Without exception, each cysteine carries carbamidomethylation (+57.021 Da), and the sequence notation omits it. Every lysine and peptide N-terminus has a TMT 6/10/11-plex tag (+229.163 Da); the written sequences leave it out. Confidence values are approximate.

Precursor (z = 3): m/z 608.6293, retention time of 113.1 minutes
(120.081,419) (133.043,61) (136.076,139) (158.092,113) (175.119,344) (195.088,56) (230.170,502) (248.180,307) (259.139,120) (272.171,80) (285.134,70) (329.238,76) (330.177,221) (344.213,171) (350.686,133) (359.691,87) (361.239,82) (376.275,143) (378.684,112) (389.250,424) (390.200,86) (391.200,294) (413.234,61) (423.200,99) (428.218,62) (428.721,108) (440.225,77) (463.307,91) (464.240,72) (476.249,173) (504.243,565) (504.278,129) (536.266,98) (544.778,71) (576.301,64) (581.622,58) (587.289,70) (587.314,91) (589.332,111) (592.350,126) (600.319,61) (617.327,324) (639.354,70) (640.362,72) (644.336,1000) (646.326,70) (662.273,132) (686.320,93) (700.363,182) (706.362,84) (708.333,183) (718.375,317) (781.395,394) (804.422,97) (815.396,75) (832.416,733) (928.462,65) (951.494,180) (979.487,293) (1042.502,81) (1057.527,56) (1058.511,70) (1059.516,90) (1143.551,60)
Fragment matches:
y1 +R	175.119
y3 +LT	389.250
y4 +D	504.278
y6 +GM(+15.99)	708.333
y7^2 +H	423.200
b1 +N	344.213
b2 +C	504.243
b3 +L	617.327
b4 +T	718.375
b5 +N	832.416
b6 +F	979.487
b8^2 +HG	587.289
y1-NH3	158.092
y2-NH3	259.139
y5-CH4SO	587.314
y6-CH4SO	644.336
y7-CH4SO	781.395
y7-CH4SO^2	391.200
y8-CH4SO	928.462
y9-CH4SO	1042.502
y10-CH4SO	1143.551
b4-H2O	700.363
b5-NH3	815.396
a2	476.249
a3	589.332
a5	804.422
a6	951.494
int(HG)	195.088
int(FH)	285.134
immonium F	120.081
immonium C(cam)	133.043
cleaved tag	230.170
Top candidate: NCLTNFHGM(+15.99)DLTR (99%)
Theoretical neutral mass: 1822.8657 Da
Precursor error: +0.2 ppm
Bond coverage: 11 of 12
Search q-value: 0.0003
Source protein: Small ribosomal subunit protein eS1 (RPS3A, P61247)
Residues: 95-107
Organism: Homo sapiens
Measured neutral mass: 1822.866 Da
Order not shown by the fragments: L11-T12

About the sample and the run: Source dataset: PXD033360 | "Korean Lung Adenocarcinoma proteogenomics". Organism: Homo sapiens. Recorded for this sample: material: lung tissue; clinical group: never-smoker lung adenocarcinoma without EGFR or ALK alteration; extract: tryptic peptides, high-pH reversed-phase fraction, global proteome; fraction: 23. The peptides come from proteins digested with trypsin. Acquired on Q Exactive with HCD.